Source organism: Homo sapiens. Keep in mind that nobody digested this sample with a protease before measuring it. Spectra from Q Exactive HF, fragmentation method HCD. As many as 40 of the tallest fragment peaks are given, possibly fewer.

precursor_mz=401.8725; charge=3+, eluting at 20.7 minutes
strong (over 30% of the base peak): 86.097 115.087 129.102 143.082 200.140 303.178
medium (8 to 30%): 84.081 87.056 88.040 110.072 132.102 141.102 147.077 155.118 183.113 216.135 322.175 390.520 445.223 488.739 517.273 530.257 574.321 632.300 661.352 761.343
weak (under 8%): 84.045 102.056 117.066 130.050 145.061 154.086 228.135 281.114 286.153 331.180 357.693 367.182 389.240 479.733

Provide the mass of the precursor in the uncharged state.
That works out to 1202.596 Da: (m/z − 1.00728) × 3.

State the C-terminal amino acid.
That is glutamine (Q).

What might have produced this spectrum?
{"NLSKEDDVRQ": "99%"}

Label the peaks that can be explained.
m/z 84.05: imm. E-18
m/z 84.08: imm. K-17
m/z 86.10: imm. L/I
m/z 87.06: a1
m/z 88.04: imm. D
m/z 102.06: imm. E
m/z 130.05: y1-17
m/z 147.08: y1
m/z 200.14: a2
m/z 228.14: b2
m/z 286.15: y2-17
m/z 303.18: y2
m/z 445.22: y7^2
m/z 479.73: y8-18^2
m/z 488.74: y8^2
m/z 517.27: y4
m/z 632.30: y5
m/z 761.34: y6

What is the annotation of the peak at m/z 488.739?
Ion y8^2 is the peak at m/z 488.739: the last 8 residues (SKEDDVRQ), charge 2+.

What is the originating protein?
Small ribosomal subunit protein eS6 (RPS6, P62753), residues 146 to 155.